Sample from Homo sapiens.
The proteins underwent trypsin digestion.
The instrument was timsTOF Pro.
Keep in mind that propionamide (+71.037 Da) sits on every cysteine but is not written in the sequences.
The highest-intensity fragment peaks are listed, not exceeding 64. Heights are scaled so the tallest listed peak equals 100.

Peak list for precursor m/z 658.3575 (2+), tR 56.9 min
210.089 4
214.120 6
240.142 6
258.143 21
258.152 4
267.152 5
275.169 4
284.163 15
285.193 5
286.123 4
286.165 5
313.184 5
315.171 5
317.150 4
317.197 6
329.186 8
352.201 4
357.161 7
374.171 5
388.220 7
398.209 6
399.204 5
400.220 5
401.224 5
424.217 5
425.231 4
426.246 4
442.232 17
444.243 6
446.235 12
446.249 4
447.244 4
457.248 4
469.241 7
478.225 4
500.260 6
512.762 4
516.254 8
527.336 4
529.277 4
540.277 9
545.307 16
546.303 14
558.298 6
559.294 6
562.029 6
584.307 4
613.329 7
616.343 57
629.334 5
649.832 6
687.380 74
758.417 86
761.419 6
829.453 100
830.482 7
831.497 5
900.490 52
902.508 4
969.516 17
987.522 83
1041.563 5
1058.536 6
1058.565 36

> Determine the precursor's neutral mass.
1314.700 Da. Working: subtract the proton mass 1.00728 from the m/z, then multiply by 2.

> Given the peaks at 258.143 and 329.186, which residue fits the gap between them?
Gap of 71.043 observed, consistent with residue mass 71.037 for alanine (A).

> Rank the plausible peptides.
SGIASAAAAAVEAAR
P(correct): 99%

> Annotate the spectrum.
y3 at 317.197, y4 at 446.235, y5 at 545.307, y6 at 616.343, y7 at 687.380, y8 at 758.417, y9 at 829.453, y10 at 900.490, y11 at 987.522, y12 at 1058.565, b3 at 258.143, b4 at 329.186, b7 at 558.298, b8 at 629.334, y10-NH3²⁺ at 442.232, y11-H2O at 969.516, b5-H2O at 398.209, b6-H2O at 469.241, b7-H2O at 540.277, prec-NH3²⁺ at 649.832, internal AAA at 214.120

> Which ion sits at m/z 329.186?
The peak at m/z 329.186 belongs to b4, i.e. the first 4 residues (SGIA), charge 1+.

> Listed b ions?
b3, b4, b7 and b8.

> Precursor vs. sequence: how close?
The m/z should be 658.3519 in theory, so the error is +8.6 ppm.